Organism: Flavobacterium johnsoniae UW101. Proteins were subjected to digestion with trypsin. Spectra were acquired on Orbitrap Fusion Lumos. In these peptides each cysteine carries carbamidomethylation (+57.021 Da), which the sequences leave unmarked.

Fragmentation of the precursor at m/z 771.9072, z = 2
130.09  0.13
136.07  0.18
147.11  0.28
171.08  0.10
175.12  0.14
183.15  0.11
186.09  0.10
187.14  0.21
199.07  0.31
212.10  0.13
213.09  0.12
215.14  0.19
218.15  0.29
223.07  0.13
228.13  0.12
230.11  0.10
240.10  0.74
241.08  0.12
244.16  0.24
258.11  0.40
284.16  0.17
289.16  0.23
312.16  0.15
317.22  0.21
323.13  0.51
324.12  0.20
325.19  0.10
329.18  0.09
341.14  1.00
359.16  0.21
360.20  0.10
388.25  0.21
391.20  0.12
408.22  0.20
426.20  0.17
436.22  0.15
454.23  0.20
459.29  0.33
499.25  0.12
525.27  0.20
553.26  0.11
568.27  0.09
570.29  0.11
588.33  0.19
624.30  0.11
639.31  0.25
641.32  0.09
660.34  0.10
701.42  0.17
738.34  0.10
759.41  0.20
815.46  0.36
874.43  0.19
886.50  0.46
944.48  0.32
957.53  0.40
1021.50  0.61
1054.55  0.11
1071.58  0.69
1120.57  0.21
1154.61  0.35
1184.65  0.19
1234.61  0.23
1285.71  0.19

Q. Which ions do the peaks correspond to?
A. y(1) +K 147.11, y(2) +A 218.15, y(3) +V 317.22, y(4) +A 388.25, y(5) +A 459.29, y(6) +E 588.33, y(7) +L 701.42, y(8) +N 815.46, y(9) +A 886.50, y(10) +A 957.53, y(11) +N 1071.58, y(12) +L 1184.65, y(13) +T 1285.71, b(2) +EQ 258.11, b(3) +T 359.16, y(1)-17 130.09, y(11)-17 1054.55, b(2)-18 240.10, b(2)-17 241.08, b(3)-18 341.14, b(4)-18 454.23, b(5)-18 568.27, b(6)-18 639.31, a(2) 230.11, int(NA) 186.09, int(TL-28) 187.14, int(TL) 215.14, int(LN) 228.13, int(TLN) 329.18

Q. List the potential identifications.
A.
#1 EQTLNAANLEAAVAK, very strong, 99%

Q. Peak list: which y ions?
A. y1, y2, y3, y4, y5, y6, y7, y8, y9, y10, y11, y12 and y13.

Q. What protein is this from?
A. RagB/SusD domain protein (Fjoh_0404, A5FMX2), residues 459 to 473.

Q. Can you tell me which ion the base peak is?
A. The peak at m/z 341.14 is b(3)-18: the first 3 residues (EQT), charge 1+ after loss of water.

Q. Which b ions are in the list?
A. b2 and b3.